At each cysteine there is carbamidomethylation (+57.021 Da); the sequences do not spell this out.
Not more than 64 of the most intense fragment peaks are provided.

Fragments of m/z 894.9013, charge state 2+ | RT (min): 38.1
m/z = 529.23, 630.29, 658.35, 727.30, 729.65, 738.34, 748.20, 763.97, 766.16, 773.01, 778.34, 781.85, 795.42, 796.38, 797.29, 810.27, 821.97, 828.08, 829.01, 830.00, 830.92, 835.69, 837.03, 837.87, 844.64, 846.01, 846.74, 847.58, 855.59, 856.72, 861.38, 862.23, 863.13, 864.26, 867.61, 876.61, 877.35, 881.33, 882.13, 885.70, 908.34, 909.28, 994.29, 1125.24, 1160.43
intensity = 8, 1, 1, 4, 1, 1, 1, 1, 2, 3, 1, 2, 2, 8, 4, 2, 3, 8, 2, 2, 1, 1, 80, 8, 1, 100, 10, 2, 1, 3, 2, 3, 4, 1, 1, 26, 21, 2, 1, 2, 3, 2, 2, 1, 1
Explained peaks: 908.34 (y7), 766.16 (b6), 863.13 (b7-18), 773.01 (b13-98(2+)), 846.01 (p-98(2+)), 909.28 (y7+i)
Candidates:
1. EEQELHDIHS[Phospho]TRSK: about even, 50%
2. EEQELHDIHSTRS[Phospho]K: less likely, 30%
3. EEQELHDIHST[Phospho]RSK: less likely, 20%
Observed mass: 1787.788 Da

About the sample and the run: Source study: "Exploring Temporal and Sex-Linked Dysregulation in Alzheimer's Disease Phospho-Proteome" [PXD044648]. Biological source: Mus musculus. The digest was prepared with trypsin. Fragment spectra were generated by CID and measured on LTQ Orbitrap Elite. Fragment tolerance: 0.5 m/z.